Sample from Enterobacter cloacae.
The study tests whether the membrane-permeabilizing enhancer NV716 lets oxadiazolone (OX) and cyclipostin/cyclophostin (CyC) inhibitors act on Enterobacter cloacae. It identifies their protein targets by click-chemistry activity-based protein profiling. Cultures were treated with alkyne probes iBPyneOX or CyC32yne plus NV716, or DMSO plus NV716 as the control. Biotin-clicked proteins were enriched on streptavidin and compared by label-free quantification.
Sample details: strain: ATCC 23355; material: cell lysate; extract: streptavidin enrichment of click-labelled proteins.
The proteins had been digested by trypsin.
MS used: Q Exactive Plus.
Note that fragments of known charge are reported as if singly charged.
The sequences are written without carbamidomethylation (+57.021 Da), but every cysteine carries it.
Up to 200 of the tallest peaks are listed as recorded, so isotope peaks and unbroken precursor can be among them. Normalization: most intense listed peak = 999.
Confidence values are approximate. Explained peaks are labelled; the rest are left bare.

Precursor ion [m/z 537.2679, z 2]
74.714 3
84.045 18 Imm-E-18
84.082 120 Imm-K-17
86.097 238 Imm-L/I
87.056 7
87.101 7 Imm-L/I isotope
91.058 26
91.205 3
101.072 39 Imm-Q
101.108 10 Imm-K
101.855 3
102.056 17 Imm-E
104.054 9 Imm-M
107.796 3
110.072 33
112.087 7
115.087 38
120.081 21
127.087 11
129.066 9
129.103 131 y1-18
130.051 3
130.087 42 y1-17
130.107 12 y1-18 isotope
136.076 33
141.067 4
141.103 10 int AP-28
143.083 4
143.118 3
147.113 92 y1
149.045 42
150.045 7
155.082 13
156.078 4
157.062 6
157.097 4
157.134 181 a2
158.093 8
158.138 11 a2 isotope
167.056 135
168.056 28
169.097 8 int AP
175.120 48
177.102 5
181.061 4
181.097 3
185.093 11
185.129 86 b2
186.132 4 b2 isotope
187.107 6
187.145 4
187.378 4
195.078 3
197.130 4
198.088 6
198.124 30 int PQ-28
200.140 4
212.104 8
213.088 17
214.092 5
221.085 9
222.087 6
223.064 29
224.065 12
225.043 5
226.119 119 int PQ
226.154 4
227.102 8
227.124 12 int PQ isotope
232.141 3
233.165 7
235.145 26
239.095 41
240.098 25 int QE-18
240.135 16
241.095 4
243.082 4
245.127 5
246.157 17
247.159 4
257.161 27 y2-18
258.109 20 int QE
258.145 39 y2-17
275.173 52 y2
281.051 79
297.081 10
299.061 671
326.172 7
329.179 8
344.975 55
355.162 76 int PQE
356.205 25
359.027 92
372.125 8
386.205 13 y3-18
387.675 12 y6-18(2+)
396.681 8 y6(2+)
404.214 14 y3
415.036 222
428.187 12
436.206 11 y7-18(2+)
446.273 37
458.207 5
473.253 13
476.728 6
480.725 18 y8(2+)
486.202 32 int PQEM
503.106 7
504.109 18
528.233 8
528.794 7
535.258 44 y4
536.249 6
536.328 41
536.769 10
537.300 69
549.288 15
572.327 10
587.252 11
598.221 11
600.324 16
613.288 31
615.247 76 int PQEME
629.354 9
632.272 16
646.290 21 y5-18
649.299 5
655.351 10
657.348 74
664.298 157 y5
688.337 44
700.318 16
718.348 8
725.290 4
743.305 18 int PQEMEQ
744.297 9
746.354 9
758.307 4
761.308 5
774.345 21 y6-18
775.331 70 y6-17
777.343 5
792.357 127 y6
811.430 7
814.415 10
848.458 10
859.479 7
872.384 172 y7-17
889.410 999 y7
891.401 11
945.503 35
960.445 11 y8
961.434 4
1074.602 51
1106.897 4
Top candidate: LAPQEMEQK
Estimated confidence: 99%
Formula: C45H76N12O16S | Mass error: -1.0 ppm | Share of listed intensity explained: 55% | Order not shown by the fragments: none